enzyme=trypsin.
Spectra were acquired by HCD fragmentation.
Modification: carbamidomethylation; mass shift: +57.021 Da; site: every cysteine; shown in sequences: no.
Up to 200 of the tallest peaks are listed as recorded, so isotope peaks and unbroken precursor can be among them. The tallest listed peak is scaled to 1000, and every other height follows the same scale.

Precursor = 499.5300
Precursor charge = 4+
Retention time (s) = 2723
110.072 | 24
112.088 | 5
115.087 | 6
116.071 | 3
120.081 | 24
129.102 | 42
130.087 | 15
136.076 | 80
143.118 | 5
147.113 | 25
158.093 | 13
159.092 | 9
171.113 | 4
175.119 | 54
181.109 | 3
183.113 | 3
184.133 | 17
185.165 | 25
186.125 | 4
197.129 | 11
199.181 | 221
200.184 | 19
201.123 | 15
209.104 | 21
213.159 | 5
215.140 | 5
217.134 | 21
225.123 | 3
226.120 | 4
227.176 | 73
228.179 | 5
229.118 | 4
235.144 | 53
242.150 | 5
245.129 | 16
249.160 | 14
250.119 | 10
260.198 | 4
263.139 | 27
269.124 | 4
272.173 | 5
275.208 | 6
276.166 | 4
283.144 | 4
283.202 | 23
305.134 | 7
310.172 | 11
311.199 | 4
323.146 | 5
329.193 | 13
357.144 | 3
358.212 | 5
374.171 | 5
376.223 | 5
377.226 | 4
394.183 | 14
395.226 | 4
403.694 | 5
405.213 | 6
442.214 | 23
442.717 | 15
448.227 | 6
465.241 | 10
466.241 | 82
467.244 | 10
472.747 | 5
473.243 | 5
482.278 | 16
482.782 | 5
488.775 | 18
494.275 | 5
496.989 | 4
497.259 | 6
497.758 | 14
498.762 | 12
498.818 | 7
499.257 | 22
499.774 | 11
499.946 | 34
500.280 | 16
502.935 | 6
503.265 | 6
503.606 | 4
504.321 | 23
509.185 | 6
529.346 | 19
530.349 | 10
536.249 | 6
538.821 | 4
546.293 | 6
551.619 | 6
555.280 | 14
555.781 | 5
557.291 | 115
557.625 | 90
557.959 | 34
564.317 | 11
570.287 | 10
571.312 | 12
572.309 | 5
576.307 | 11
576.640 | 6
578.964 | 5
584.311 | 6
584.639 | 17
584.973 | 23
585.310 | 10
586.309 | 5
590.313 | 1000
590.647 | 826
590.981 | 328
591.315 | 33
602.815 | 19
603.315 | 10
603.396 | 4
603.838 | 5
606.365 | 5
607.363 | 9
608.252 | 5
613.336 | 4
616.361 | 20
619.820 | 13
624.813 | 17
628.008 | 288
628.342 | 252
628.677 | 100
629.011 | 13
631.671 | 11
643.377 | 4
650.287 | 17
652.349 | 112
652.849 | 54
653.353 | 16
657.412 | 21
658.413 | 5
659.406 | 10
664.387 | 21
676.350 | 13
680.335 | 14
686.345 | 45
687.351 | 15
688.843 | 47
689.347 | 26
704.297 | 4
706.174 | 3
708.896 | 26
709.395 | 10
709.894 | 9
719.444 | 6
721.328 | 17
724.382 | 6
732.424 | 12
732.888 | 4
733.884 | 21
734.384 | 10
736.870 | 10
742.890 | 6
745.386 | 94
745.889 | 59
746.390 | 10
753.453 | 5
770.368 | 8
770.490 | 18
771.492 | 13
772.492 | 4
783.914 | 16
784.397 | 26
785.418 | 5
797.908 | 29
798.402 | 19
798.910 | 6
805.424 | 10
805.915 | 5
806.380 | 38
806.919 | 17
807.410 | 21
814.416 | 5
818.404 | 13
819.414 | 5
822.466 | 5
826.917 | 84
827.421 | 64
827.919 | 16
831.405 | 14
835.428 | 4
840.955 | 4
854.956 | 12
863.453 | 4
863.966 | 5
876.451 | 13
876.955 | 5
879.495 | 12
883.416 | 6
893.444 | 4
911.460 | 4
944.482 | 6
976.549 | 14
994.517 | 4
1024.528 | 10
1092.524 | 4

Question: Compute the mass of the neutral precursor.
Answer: Result 1994.091 Da; calc: (m/z − 1.00728) × 4.

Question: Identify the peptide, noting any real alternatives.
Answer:
#1 LIVYLQRFRPQDYQR - 98%

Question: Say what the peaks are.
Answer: 112.088 Imm-R-NH3, 120.081 Imm-F, 136.076 Imm-Y, 158.093 y(1)-NH3, 175.119 y(1), 185.165 int. IV-CO, 199.181 a(2), 200.184 a(2) M+1, 213.159 int. IV, 226.120 int. PQ, 227.176 b(2), 228.179 b(2) M+1, 235.144 int. VY-CO, 242.150 int. LQ, 263.139 int. VY, 376.223 int. IVY, 403.694 y(6) 2+, 405.213 int. YLQ, 448.227 y(3)-H2O, 465.241 y(10) 3+, 466.241 y(3), 467.244 y(3) M+1, 502.935 y(11) 3+, 503.265 y(11) 3+ M+1, 555.280 y(8) 2+, 555.781 y(8) 2+ M+1, 557.291 y(12) 3+, 557.625 y(12) 3+ M+1, 557.959 y(12) 3+ M+2, 590.313 y(13) 3+, 590.647 y(13) 3+ M+1, 590.981 y(13) 3+ M+2, 591.315 y(13) 3+ M+3, 624.813 y(9)-NH3 2+, 628.008 y(14) 3+, 628.342 y(14) 3+ M+1, 628.677 y(14) 3+ M+2, 629.011 y(14) 3+ M+3, 688.843 y(10)-NH3 2+, 689.347 y(10)-NH3 2+ M+1, 745.386 y(11)-NH3 2+, 745.889 y(11)-NH3 2+ M+1, 746.390 y(11)-NH3 2+ M+2, 806.380 y(6), 826.917 y(12)-NH3 2+, 827.421 y(12)-NH3 2+ M+1, 827.919 y(12)-NH3 2+ M+2, 835.428 y(12) 2+, 876.451 y(13)-NH3 2+, 876.955 y(13)-NH3 2+ M+1, 1092.524 y(8)-NH3

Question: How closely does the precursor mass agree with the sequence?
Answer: Against the calculated m/z of 499.5285, the error is +2.9 ppm.

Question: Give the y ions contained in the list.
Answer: y1, y3, y6, y8, y10, y11, y12, y13 and y14.

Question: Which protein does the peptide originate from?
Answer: Thiamine-triphosphatase (THTPA, Q9BU02), residues 194 to 208.